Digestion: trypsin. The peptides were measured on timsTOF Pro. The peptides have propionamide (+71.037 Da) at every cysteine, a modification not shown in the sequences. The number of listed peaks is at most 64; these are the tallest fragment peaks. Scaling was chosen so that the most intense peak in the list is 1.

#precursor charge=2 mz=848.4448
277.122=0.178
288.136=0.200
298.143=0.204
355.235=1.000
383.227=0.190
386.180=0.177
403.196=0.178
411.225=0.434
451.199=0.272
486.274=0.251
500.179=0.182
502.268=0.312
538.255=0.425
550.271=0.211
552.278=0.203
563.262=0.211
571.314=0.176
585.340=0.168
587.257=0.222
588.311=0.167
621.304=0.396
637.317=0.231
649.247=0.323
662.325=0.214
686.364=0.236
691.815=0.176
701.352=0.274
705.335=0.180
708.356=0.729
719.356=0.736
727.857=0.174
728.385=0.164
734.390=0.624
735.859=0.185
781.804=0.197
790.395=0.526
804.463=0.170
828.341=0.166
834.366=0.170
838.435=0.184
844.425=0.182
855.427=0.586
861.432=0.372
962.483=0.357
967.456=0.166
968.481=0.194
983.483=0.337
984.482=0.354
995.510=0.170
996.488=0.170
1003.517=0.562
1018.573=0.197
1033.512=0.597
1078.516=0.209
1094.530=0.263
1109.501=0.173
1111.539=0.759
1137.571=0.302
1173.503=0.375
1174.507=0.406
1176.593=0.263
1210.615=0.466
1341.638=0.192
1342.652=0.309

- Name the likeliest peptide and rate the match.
  LLQMVQQFAVDFEK
Reliability: almost certain, 99%

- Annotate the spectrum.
  355.235  b3
486.274  b4
538.255  y4
585.340  b5
637.317  y5
662.325  y11-H2O++
708.356  y6
855.427  y7
983.483  y8
984.482  y8 isotope
1094.530  y9-NH3
1111.539  y9
1210.615  y10
1341.638  y11
1342.652  y11 isotope

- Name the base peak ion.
  That's b3 at m/z 355.235, in other words the first 3 residues (LLQ), charge 1+.